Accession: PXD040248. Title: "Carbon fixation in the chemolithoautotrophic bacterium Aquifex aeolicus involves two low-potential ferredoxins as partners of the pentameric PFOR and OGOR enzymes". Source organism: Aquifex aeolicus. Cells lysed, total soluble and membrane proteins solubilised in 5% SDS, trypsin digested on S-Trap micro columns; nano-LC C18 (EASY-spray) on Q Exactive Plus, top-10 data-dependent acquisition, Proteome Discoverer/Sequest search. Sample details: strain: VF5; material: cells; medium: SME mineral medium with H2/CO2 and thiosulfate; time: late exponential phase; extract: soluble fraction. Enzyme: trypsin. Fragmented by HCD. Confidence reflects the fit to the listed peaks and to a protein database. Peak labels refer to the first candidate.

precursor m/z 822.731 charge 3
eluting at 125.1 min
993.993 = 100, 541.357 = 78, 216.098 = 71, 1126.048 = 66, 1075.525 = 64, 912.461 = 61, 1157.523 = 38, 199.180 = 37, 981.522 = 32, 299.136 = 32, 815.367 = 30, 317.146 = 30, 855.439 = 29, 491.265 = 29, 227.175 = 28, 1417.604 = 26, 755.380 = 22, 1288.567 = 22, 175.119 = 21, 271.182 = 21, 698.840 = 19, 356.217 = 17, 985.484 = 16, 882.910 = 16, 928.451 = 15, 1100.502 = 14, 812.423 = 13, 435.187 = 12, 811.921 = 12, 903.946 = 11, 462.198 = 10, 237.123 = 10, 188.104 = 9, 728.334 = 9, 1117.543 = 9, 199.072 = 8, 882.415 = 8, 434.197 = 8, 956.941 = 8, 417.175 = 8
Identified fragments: 175.119 -> y1 +R; 541.357 -> y4 +PIR; 271.182 -> y4++; 981.522 -> y8; 491.265 -> y8++; 698.840 -> y11++ +NWD; 755.380 -> y12++ +I; 811.921 -> y13++ +L; 855.439 -> y14++ +S; 912.461 -> y15++ +N; 993.993 -> y16++ +Y; 1075.525 -> y17++ +Y; 1126.048 -> y18++ +T; 216.098 -> b2 +TN; 317.146 -> b3 +T; 903.946 -> y15-NH3++; 985.484 -> y16-NH3++; 1117.543 -> y18-NH3++; 199.072 -> b2-NH3; 299.136 -> b3-H2O; 462.198 -> b4-H2O; 188.104 -> a2; 199.180 -> internal-LI-CO; 227.175 -> internal-LI; 812.423 -> y13++ isotope
Hits:
- TNTYYNSLINWDNPNDPIRR: almost certain, 99%
Modified residues: none; Elemental formula: C108H160N32O35; Matched intensity: 77%; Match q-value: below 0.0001; Protein: Putative L-lysine 2,3-aminomutase aq_1632 (aq_1632, O67554); Protein's organism: Aquifex aeolicus; Order not shown by the fragments: T1-N2, N10-D12, N13-D16, P17-R19